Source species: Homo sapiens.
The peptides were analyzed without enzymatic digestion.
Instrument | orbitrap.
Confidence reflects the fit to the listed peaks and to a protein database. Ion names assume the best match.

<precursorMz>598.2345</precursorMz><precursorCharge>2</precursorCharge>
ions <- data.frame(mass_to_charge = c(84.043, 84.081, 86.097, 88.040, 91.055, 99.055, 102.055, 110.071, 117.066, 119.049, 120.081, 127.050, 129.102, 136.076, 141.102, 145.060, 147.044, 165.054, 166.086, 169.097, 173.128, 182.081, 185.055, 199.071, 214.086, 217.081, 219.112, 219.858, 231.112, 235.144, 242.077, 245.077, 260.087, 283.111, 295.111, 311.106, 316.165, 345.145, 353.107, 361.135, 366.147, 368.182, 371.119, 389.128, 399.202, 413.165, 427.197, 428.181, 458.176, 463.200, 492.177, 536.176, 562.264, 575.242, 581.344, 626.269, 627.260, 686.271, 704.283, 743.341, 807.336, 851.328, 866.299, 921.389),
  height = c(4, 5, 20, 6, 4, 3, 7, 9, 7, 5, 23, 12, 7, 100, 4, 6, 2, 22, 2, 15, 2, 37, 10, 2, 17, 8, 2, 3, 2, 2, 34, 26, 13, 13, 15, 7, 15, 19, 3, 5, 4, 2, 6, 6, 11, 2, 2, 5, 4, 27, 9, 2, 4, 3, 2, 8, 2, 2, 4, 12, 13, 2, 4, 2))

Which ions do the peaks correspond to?
imm(E-H2O) = 84.043, imm(D) = 88.040, imm(E) = 102.055, a2 = 117.066, imm(F) = 120.081, b2-H2O = 127.050, imm(Y) = 136.076, int PA-CO = 141.102, b2 = 145.060, int PA = 169.097, y1 = 182.081, int DE-CO = 217.081, int AF = 219.112, b3-H2O = 242.077, int DE = 245.077, b3 = 260.087, int M[Oxidation]Y-CO = 283.111, int FM[Oxidation] = 295.111, int M[Oxidation]Y = 311.106, int PAF = 316.165, y2 = 345.145, a4 = 361.135, int AFM[Oxidation] = 366.147, b4-H2O = 371.119, b4 = 389.128, int DEPA = 413.165, y3-CH4SO = 428.181, int FM[Oxidation]Y = 458.176, int PAFM[Oxidation] = 463.200, y3 = 492.177, b7-H2O = 686.271, b7 = 704.283, y6-CH4SO = 743.341, y6 = 807.336, b8 = 851.328

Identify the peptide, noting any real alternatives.
GSDEPAFM[Oxidation]YY, probability 99%

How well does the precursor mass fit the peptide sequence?
Calculated m/z: 598.2342; error: +0.4 ppm.

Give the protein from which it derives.
Antizyme inhibitor 1 (AZIN1, O14977), residues 306 to 315.

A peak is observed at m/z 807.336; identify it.
The peak at m/z 807.336 is assigned to y6, which represents the last 6 residues (PAFMYY), charge 1+.

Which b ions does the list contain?
b2, b3, b4, b7 and b8.